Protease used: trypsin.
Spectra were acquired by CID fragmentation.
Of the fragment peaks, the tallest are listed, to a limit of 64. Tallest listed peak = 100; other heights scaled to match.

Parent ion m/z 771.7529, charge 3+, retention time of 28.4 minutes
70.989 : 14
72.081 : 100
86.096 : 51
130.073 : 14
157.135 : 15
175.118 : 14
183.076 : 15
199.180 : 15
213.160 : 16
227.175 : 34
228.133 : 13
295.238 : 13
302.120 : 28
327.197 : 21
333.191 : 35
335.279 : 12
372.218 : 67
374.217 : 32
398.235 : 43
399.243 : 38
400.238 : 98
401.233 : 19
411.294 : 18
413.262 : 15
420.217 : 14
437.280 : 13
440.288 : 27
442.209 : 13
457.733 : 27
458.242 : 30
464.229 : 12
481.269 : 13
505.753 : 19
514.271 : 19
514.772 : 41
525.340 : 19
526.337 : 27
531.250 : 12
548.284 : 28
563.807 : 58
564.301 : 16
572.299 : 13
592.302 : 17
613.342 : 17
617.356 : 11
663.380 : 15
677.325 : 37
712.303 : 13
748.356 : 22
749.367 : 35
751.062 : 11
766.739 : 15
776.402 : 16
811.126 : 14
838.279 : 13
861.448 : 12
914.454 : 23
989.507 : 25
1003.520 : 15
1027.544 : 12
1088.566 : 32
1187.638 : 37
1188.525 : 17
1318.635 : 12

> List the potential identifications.
SDAAKVDVQLVVVQLAETNWK
Probability correct: 99%

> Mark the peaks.
72.081  immonium V
86.096  immonium L/I
333.191  y_2
411.294  LVVV internal
440.288  VQLV internal
457.733  b_9++
505.753  b_10-NH3++
514.271  b_10++
531.250  y_4-NH3
548.284  y_4
563.807  b_11++
572.299  b_6
613.342  b_12++
677.325  y_5
748.356  y_6
861.448  y_7
914.454  b_9
989.507  y_8
1027.544  b_10
1088.566  y_9
1187.638  y_10

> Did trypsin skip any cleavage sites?
missed=1; after K5.